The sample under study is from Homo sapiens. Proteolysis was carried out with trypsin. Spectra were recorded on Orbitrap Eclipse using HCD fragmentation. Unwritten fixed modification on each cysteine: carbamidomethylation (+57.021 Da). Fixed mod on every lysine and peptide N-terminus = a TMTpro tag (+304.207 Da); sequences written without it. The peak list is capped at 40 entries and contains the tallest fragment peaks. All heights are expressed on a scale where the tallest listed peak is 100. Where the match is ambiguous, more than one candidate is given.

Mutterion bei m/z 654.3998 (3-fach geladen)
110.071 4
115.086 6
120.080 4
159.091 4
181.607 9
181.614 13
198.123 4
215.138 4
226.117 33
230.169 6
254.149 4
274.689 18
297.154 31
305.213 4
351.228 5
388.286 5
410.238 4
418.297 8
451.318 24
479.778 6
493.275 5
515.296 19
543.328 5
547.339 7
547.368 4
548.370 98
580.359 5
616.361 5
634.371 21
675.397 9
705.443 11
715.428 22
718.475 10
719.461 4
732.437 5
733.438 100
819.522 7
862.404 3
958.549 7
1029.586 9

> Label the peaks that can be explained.
451.318 is y1 +K, 548.370 is y2 +P, 274.689 is y2²⁺, 718.475 is y4 +GL, 819.522 is y5 +T, 418.297 is b1 +L, 547.339 is b2 +E, 634.371 is b3 +S, 733.438 is b4 +V, 958.549 is b6 +PQ, 1029.586 is b7 +A, 351.228 is y4-NH3²⁺, 616.361 is b3-H2O, 715.428 is b4-H2O, 705.443 is a4, 198.123 is internal PQ-CO, 215.138 is internal LT, 226.117 is internal PQ, 297.154 is internal PQA, 410.238 is internal PQAL, 305.213 is cleaved tag

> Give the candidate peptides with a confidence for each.
LESVPQALTGLPK
Confidence in the match: 0.99

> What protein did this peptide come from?
Lysine-specific demethylase 3A (KDM3A, Q9Y4C1), residues 403 to 415.

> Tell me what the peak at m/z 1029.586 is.
m/z 1029.586 is assigned as b7, that is, the first 7 residues (LESVPQA), charge 1+.